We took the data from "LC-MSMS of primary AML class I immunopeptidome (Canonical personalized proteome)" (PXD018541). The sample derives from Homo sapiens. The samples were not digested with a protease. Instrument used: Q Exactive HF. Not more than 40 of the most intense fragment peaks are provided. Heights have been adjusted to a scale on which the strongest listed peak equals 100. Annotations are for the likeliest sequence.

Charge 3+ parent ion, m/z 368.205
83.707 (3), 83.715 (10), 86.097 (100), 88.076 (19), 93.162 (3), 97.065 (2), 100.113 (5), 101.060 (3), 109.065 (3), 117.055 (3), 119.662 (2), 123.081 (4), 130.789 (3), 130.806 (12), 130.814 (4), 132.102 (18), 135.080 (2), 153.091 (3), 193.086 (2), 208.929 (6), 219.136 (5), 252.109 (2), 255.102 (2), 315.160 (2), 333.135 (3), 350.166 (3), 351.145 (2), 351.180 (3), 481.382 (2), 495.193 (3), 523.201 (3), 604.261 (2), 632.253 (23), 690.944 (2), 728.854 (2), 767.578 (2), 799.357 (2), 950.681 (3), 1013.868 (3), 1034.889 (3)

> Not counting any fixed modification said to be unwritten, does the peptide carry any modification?
No, none to report.

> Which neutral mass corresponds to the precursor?
1101.593 Da. Working: subtract the proton mass 1.00728 from the m/z, then multiply by 3.

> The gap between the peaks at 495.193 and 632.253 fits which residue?
Observed 137.060, residue mass 137.059, matched to histidine (H).

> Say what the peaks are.
y1 +L at 132.102, b2 +NH at 252.109, b4 +DQ at 495.193, b5 +H at 632.253, a5 at 604.261, L/I immonium at 86.097

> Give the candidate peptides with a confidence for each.
NHDQHLLLL, very likely, 95%